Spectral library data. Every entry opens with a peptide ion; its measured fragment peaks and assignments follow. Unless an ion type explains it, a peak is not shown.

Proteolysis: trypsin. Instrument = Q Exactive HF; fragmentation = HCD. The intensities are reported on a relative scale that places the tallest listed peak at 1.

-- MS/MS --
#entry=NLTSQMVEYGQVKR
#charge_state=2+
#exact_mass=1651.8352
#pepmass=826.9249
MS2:
136.076   0.042 [Imm-Y]
171.077   0.077 [int(TS-18)]
175.119   0.332 [y1]
189.087   0.061 [int(TS)]
200.140   1.000 [a2]
211.108   0.103 [b2-17]
215.139   0.041 [int(LT)]
216.098   0.125 [int(SQ)]
228.134   0.709 [b2]
299.135   0.078 [int(TSQ-18)]
303.214   0.115 [y2]
311.171   0.178 [b3-18]
312.156   0.097 [b3-17]
317.146   0.129 [int(TSQ)]
329.182   0.228 [b3]
347.139   0.064 [int(SQM)]
398.203   0.115 [b4-18]
402.282   0.079 [y3]
448.187   0.076 [int(TSQM)]
526.263   0.074 [b5-18]
530.342   0.042 [y4]
544.273   0.064 [b5]
587.363   0.345 [y5]
610.317   0.043 [y10-18^2]
610.811   0.077 [y10-17^2]
619.323   0.052 [y10^2]
658.289   0.048 [b6-17]
662.838   0.077 [y11^2]
663.339   0.095 [y11^2 M+1]
675.313   0.091 [b6]
704.852   0.043 [y12-17^2]
713.363   0.148 [y12^2]
733.401   0.038 [y6-17]
750.426   0.581 [y6]
774.384   0.039 [b7]
861.456   0.066 [y7-18]
862.446   0.071 [y7-17]
879.469   0.869 [y7]
961.514   0.044 [y8-17]
978.537   0.900 [y8]
1109.578   0.826 [y9]
1220.614   0.115 [y10-17]
1237.636   0.319 [y10]
1307.643   0.076 [y11-17]
1324.669   0.731 [y11]
1408.697   0.082 [y12-17]
1425.716   0.565 [y12]
Confidence: 99%

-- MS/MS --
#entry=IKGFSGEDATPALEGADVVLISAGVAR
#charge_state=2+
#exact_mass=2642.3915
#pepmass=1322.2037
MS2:
228.134   0.057 [int(AGV)]
242.186   0.025 [b2]
246.156   0.033 [y2]
329.181   0.031 [int(ISAG)]
402.244   0.060 [y4]
473.282   0.053 [y5]
533.308   0.025 [b5]
560.314   0.301 [y6]
673.399   0.106 [y7]
719.371   0.076 [b7]
786.482   0.163 [y8]
834.398   0.168 [b8]
885.551   0.095 [y9]
887.427   0.024 [b9-18]
905.436   0.108 [b9]
978.489   0.049 [a10]
984.619   0.176 [y10]
988.473   0.129 [b10-18]
1006.483   0.367 [b10]
1099.647   0.071 [y11]
1170.686   0.038 [y12]
1174.573   0.049 [b12]
1227.705   0.276 [y13]
1265.662   0.058 [y26^2]
1287.658   0.067 [b13]
1313.198   0.106 [p-18^2]
1356.748   0.184 [y14]
1416.699   0.070 [b14]
1469.832   0.123 [y15]
1540.872   0.045 [y16]
1619.914   0.023 [y17-18]
1637.921   1.000 [y17]
1659.784   0.036 [b17]
1738.969   0.179 [y18]
1810.007   0.165 [y19]
1857.922   0.028 [b19]
1925.034   0.090 [y20]
2084.091   0.031 [b21]
2111.099   0.054 [y22]
2198.127   0.049 [y23]
Confidence: 99%